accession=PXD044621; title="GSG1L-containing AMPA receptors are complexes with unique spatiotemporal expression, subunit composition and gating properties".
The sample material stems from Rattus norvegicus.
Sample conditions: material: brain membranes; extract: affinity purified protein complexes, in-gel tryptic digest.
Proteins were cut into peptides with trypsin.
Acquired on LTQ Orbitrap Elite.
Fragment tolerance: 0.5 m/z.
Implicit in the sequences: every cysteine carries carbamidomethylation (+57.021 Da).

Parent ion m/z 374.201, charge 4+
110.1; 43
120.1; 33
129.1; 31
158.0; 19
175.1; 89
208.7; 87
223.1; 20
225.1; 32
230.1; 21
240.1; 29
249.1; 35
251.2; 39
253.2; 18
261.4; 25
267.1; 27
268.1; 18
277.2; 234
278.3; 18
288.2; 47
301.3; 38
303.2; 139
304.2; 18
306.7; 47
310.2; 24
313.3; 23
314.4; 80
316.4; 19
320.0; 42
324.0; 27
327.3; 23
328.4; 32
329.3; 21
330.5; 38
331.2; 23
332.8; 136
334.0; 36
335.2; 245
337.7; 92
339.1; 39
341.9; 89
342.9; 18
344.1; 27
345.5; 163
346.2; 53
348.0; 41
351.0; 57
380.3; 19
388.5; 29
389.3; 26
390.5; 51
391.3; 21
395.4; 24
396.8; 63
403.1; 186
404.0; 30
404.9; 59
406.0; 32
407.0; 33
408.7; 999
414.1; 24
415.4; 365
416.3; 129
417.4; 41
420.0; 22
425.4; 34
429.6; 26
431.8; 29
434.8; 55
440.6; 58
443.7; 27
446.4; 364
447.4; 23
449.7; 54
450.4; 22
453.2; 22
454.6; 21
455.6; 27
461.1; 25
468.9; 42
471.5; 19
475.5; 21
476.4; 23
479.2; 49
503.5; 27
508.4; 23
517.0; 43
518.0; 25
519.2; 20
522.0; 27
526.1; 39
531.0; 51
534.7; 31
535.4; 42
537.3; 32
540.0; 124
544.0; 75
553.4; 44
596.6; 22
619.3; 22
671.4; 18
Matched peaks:
ion	m/z
y(1) +R	175.1
y(2) +K	303.2
y(3)^2 +L	208.7
y(4) +H	553.4
y(5)^2 +E	341.9
y(6)^2 +F	415.4
y(9)^3 +HEK	408.7
y(10)^3 +L	446.4
b(4)	537.3
b(8)^2	540.0
y(4)^2 or y(6)^3	277.2
y(5)-H2O^2 or b(5)^2	332.8
H immonium	110.1
F immonium	120.1
Candidates, best first:
1. (+27.99)-ELHEKFEHLKR - likely
Precursor neutral mass: 1492.775 Da